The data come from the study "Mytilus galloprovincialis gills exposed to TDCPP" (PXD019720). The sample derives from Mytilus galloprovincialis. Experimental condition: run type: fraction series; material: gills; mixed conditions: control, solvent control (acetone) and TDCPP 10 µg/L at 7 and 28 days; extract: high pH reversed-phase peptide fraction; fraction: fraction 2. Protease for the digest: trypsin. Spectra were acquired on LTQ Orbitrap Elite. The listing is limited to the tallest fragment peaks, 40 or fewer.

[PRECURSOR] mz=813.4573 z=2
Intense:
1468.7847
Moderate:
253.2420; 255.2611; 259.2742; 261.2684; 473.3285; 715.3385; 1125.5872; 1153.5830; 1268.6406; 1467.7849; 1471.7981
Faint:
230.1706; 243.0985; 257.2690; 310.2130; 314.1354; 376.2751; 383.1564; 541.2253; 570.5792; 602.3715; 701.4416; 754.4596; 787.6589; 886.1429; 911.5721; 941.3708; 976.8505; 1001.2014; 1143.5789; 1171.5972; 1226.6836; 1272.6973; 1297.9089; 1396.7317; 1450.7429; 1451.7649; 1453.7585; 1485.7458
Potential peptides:
- (ac)-AEASSARPLVEPK(tmt): confident, 99%
Elemental formula: C68[13C]4H121N18[15N]O23; Precursor mass error: +0.8 ppm; Share of listed intensity explained: 23%; Cleavages seen: 7 of 12; Source protein: Pyridoxal-dependent decarboxylase domain-containing protein 1 (MGAL_10B068732, A0A8B6GC89); Protein positions: 2-14; Protein's organism: Mytilus galloprovincialis; Measured neutral mass: 1624.900 Da; Residues whose order the peaks leave open: A1-E2, S4-R7, P8-L9
Annotated peaks: 473.3285 [y2], 1153.5830 [b11], 715.3385 [b7], 1125.5872 [a11], 230.1706 [tag ion], 911.5721 [y6], 314.1354 [b3], 541.2253 [b6-18], 602.3715 [y3], 243.0985 [b2], 383.1564 [b4-18], 376.2751 [y1], 701.4416 [y4]